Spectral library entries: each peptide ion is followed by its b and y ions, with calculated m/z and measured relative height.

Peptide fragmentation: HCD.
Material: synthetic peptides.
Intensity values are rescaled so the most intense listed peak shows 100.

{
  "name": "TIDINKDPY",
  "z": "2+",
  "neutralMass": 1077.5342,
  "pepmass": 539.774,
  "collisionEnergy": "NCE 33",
  "mzs": [182.08, 215.14, 279.13, 330.17, 375.20, 394.16, 400.71, 443.25, 489.25, 522.26, 557.29, 636.30, 685.39, 749.38, 800.41, 864.41, 897.47],
  "intensities": [27, 74, 100, 68, 1, 20, 1, 3, 2, 24, 2, 29, 2, 12, 25, 43, 1],
  "annotation": ["y1", "b2", "y2", "b3", "y6(2+)", "y3", "b7(2+)", "b4", "y8(2+)", "y4", "b5", "y5", "b6", "y6", "b7", "y7", "b8"]
}

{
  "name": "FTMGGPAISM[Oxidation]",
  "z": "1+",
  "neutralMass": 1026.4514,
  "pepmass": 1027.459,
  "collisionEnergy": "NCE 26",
  "mzs": [166.05, 249.12, 253.09, 366.17, 380.16, 437.19, 494.21, 534.26, 591.28, 648.30, 662.30, 775.38, 779.34, 862.41, 880.39],
  "intensities": [2, 1, 12, 11, 1, 2, 8, 93, 39, 40, 63, 100, 30, 25, 4],
  "annotation": ["y1", "b2", "y2", "y3", "b3", "b4", "b5", "y5", "y6", "y7", "b7", "b8", "y8", "b9", "y9"]
}

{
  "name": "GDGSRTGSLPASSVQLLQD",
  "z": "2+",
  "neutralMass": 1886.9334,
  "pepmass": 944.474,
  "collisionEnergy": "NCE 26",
  "mzs": [262.10, 375.19, 473.21, 488.27, 616.33, 636.81, 700.84, 718.31, 757.38, 813.93, 831.40, 877.96, 928.45, 999.49, 1057.55, 1086.52, 1173.55, 1272.62, 1400.68, 1513.76, 1626.84],
  "intensities": [59, 29, 6, 12, 17, 7, 45, 8, 69, 26, 100, 16, 6, 21, 43, 17, 13, 34, 33, 34, 45],
  "annotation": ["y2", "y3", "b5", "y4", "y5", "b14(2+)", "b15(2+)", "b8", "b16(2+)", "b17(2+)", "b9", "b18(2+)", "b10", "b11", "y10", "b12", "b13", "b14", "b15", "b16", "b17"]
}

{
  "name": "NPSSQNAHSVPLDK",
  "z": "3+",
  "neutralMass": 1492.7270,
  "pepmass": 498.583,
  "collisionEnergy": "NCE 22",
  "mzs": [147.11, 212.10, 236.64, 262.14, 398.22, 433.74, 472.28, 490.76, 511.74, 554.79, 598.31, 641.82, 658.38, 690.35],
  "intensities": [6, 16, 8, 3, 6, 11, 19, 48, 5, 11, 37, 100, 7, 23],
  "annotation": ["y1", "b2", "y4(2+)", "y2", "y7(2+)", "y8(2+)", "y4", "y9(2+)", "b10(2+)", "y10(2+)", "y11(2+)", "y12(2+)", "y6", "y13(2+)"]
}